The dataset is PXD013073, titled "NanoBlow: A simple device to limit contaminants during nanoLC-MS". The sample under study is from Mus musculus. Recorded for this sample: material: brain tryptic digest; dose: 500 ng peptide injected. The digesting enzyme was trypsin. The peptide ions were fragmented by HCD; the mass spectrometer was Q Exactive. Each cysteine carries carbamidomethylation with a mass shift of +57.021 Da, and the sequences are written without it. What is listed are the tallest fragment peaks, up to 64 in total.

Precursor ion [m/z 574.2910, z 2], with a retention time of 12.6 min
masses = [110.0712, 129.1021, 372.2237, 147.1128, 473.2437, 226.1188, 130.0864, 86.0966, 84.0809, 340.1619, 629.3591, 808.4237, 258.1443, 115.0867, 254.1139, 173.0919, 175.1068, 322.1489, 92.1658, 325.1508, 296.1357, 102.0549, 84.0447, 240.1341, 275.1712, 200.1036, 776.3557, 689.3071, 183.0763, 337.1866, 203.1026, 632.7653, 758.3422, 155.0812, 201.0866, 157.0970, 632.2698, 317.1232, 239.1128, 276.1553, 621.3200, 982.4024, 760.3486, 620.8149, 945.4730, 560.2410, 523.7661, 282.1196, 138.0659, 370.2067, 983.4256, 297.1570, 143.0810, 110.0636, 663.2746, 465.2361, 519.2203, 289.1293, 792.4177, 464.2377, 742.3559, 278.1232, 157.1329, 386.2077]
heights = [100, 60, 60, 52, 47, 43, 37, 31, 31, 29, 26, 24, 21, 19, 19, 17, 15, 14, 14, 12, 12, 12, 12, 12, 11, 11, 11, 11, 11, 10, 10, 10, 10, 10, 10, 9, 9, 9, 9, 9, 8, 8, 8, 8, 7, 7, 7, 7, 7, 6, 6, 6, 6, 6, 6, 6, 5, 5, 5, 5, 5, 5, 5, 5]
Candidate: none found
Observed mass: 1146.567 Da